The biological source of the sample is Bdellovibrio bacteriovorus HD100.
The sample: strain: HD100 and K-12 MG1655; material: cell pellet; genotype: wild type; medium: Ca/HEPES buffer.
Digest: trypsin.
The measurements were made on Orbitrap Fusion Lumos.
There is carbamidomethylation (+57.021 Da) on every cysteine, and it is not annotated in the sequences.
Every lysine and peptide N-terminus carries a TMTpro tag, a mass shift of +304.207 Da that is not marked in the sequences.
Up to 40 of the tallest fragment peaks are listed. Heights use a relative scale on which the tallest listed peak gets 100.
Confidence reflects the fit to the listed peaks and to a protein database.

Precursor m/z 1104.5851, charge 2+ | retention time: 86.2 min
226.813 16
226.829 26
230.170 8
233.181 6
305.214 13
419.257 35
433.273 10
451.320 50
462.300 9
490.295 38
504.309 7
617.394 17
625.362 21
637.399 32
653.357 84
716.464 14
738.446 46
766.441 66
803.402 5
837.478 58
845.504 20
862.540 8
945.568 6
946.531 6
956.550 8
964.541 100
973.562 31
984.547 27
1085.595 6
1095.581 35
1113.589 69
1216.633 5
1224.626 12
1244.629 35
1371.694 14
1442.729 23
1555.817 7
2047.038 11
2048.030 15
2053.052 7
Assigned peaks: 451.32 (y1+) | 637.40 (y2+) | 738.45 (y3+) | 964.54 (y5+) | 1095.58 (y6+) | 1224.63 (y7+) | 1371.69 (y8+) | 1442.73 (y9+) | 1555.82 (y10+) | 419.26 (b1+) | 490.30 (b2+) | 653.36 (b3+) | 766.44 (b4+) | 837.48 (b5+) | 984.55 (b6+) | 1113.59 (b7+) | 1244.63 (b8+) | 946.53 (y5-H2O+) | 462.30 (a2+) | 625.36 (a3+) | 956.55 (a6+) | 1085.60 (a7+) | 1216.63 (a8+) | 305.21 (whole tag)
Peptide call: NAYIAFEMPETWK
Chance of being right: 0.99
PTMs: only the fixed ones; Molecular formula: C91[13C]14H156N18[15N]4O27S; Monoisotopic mass: 2207.1582 Da; Precursor mass error: -1.2 ppm; Matched intensity: 79%; Bonds covered: 11 of 12; Protein's organism: Bdellovibrio bacteriovorus; Measured neutral mass: 2207.156 Da